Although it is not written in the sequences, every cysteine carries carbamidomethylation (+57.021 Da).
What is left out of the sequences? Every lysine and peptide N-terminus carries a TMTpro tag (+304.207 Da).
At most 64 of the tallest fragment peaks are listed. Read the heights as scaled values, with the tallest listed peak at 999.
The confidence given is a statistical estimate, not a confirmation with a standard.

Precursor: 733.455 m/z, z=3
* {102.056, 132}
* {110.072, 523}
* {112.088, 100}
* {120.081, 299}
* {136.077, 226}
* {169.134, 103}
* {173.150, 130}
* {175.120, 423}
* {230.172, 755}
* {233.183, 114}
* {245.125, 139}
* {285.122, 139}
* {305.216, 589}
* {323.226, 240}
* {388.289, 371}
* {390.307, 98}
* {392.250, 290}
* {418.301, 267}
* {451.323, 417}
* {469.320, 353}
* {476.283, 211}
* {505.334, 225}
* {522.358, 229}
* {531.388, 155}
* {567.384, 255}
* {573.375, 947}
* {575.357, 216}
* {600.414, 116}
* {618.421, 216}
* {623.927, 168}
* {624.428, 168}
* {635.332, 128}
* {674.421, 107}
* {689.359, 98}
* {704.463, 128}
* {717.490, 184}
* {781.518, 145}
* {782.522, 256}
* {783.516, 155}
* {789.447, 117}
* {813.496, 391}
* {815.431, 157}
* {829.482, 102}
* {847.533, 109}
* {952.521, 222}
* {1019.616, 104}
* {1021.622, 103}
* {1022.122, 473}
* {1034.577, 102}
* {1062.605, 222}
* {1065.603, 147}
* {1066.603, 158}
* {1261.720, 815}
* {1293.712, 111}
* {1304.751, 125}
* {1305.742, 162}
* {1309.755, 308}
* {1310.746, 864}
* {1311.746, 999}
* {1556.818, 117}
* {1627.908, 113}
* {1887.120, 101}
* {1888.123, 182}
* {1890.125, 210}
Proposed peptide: SLKPVLYTDLVVSR
Est. probability: 99%
Modifications: only the fixed ones
Calculated monoisotopic mass: 2197.3331 Da
Backbone bonds with an ion: 8 of 13
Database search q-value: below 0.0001
Protein: Isoform 2 of PH and SEC7 domain-containing protein 1 (Psd, Q5DTT2-2)
Residues: 44-57
Species: Mus musculus
Neutral mass: 2197.343 Da
Annotated peaks:
573.375,y5
1261.720,y11
305.216,whole tag
175.120,y1
813.496,b9^2+
469.320,b3^2+
392.250,b1
567.384,b5^2+
136.077,imm(Y)
505.334,b2
952.521,y8
624.428,b6^2+ iso1
623.927,b6^2+
1066.603,y9 iso1
1065.603,y9
245.125,y2-17
789.447,y7
112.088,imm(R-17)
689.359,internal PVLYTD

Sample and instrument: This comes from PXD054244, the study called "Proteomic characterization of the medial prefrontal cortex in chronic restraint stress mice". Biological source: Mus musculus. Sample details: material: medial prefrontal cortex. Digest: trypsin. Spectra from Orbitrap Fusion Lumos.